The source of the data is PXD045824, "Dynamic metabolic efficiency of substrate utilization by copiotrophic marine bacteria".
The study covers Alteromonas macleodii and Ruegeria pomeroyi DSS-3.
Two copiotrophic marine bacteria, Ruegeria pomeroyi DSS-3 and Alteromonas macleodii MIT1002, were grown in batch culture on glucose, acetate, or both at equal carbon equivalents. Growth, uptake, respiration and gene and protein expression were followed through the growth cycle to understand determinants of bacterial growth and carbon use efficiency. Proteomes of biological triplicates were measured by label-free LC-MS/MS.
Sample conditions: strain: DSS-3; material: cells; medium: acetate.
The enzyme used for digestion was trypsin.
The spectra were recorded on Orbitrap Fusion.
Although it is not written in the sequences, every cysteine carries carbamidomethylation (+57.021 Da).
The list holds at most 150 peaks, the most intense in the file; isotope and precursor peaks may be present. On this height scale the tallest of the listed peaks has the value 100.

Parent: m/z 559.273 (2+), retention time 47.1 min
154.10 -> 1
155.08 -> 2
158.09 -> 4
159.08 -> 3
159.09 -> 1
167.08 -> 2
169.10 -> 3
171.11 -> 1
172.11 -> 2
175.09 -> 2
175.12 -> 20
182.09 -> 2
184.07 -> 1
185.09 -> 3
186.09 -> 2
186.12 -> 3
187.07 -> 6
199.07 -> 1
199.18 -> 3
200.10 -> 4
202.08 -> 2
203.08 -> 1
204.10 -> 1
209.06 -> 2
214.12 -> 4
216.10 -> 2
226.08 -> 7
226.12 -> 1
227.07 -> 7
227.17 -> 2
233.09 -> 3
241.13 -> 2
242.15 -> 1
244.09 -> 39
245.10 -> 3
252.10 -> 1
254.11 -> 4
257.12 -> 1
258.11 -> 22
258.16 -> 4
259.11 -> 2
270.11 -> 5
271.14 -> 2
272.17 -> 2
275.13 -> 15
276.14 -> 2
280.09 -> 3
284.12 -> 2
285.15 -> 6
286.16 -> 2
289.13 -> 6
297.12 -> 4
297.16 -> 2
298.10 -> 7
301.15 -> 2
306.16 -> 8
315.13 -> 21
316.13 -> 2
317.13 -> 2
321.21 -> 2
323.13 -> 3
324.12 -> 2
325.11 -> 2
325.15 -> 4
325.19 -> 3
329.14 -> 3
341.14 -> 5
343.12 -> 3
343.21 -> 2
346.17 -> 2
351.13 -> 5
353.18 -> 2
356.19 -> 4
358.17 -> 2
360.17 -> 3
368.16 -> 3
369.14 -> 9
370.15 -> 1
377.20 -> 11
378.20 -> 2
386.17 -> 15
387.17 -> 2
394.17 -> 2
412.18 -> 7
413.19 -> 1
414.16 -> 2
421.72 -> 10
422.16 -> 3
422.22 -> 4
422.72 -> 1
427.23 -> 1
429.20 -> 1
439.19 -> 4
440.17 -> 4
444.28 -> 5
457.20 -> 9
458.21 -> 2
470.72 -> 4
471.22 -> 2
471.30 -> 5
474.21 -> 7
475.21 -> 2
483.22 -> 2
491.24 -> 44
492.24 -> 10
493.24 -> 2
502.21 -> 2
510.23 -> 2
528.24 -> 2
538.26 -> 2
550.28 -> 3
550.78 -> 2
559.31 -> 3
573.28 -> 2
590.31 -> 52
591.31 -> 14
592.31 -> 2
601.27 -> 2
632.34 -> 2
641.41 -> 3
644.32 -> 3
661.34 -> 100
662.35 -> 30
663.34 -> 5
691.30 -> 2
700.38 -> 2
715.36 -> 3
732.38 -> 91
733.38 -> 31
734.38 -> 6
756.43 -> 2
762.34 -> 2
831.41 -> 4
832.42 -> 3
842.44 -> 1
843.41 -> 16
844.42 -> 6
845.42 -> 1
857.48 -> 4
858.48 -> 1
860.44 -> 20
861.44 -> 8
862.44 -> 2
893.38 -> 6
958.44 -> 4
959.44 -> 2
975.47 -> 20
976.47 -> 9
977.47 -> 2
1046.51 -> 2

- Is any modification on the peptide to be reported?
  No.

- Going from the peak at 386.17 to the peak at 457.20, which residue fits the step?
  With a residue mass of 71.04, alanine (A) matches the gap of 71.03.

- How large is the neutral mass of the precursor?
  First m/z − 1.00728, then × 2: 1116.531 Da.

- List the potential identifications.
  AADQAAVNAMR
Conf.: confident
Other candidates: none in contention

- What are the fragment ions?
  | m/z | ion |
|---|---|
| 175.12 | y(1) |
| 306.16 | y(2) |
| 377.20 | y(3) |
| 491.24 | y(4) |
| 590.31 | y(5) |
| 661.34 | y(6) |
| 732.38 | y(7) |
| 860.44 | y(8) |
| 975.47 | y(9) |
| 1046.51 | y(10) |
| 258.11 | b(3) |
| 386.17 | b(4) |
| 457.20 | b(5) |
| 528.24 | b(6) |
| 158.09 | y(1)-NH3 |
| 289.13 | y(2)-NH3 |
| 360.17 | y(3)-NH3 |
| 474.21 | y(4)-NH3 |
| 573.28 | y(5)-NH3 |
| 644.32 | y(6)-NH3 |
| 715.36 | y(7)-NH3 |
| 843.41 | y(8)-NH3 |
| 958.44 | y(9)-NH3 |
| 368.16 | b(4)-H2O |
| 369.14 | b(4)-NH3 |
| 439.19 | b(5)-H2O |
| 440.17 | b(5)-NH3 |
| 510.23 | b(6)-H2O |
| 358.17 | a(4) |
| 159.08 | internal AD-CO |
| 171.11 | internal AV |
| 172.11 | internal QA-CO |
| 175.09 | internal AM-CO |
| 186.09 | internal NA |
| 186.12 | internal VN-CO |
| 187.07 | internal AD |
| 200.10 | internal QA |
| 203.08 | internal AM |
| 214.12 | internal VN |
| 216.10 | internal DQ-CO |
| 242.15 | internal AAV |
| 244.09 | internal DQ |
| 271.14 | internal QAA |
| 285.15 | internal AVN |
| 315.13 | internal ADQ |
| 317.13 | internal NAM |
| 356.19 | internal AAVN |
| 245.10 | internal DQ iso1 |
| 259.11 | b(3) iso1 |
| 286.16 | internal AVN iso1 |
| 316.13 | internal ADQ iso1 |
| 370.15 | b(4)-NH3 iso1 |
| 378.20 | y(3) iso1 |
| 387.17 | b(4) iso1 |
| 458.21 | b(5) iso1 |
| 475.21 | y(4)-NH3 iso1 |
| 492.24 | y(4) iso1 |
| 493.24 | y(4) iso2 |
| 591.31 | y(5) iso1 |
| 592.31 | y(5) iso2 |
| 662.35 | y(6) iso1 |
| 663.34 | y(6) iso2 |
| 733.38 | y(7) iso1 |
| 734.38 | y(7) iso2 |
| 844.42 | y(8)-NH3 iso1 |
| 845.42 | y(8)-NH3 iso2 |
| 861.44 | y(8) iso1 |
| 862.44 | y(8) iso2 |
| 959.44 | y(9)-NH3 iso1 |
| 976.47 | y(9) iso1 |
| 977.47 | y(9) iso2 |

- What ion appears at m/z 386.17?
  mz=386.17; ion=b(4); description=the first 4 residues (AADQ), charge 1+

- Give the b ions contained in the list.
  b3, b4, b5 and b6.